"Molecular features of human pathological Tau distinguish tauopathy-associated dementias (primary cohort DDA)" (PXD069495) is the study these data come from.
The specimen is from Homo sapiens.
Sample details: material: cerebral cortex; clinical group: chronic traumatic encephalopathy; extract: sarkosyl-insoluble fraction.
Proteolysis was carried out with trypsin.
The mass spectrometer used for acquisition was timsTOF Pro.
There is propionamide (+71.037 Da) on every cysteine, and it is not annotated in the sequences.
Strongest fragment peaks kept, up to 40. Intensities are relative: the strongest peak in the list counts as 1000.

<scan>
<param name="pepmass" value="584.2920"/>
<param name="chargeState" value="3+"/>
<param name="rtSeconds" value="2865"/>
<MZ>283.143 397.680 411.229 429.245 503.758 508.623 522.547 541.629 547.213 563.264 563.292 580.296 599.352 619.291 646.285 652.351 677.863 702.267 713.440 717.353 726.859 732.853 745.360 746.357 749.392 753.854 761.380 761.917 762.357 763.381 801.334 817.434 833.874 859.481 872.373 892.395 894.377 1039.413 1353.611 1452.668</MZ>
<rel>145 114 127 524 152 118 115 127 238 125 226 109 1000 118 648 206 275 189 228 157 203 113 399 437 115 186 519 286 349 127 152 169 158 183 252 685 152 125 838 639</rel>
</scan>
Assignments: 429.245 y5 | 503.758 y10++ | 547.213 b4 | 599.352 y7 | 646.285 b5 | 745.360 b6 | 859.481 y9 | 892.395 b7 | 1039.413 b8
Peptide candidates:
1) KDCEVVM(+15.99)M(+15.99)IGLPGAGK - 90%
Mods: oxidation on M7 and oxidation on M8
Molecular formula: C73H127N19O24S3
Monoisotopic mass: 1749.8464 Da
Share of listed intensity explained: 36%
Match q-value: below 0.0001
Source protein: Heterogeneous nuclear ribonucleoprotein U (HNRNPU, Q00839)
Protein positions: 495-510
Residues the ladder does not order: K1-E4, G10-L11, P12-K16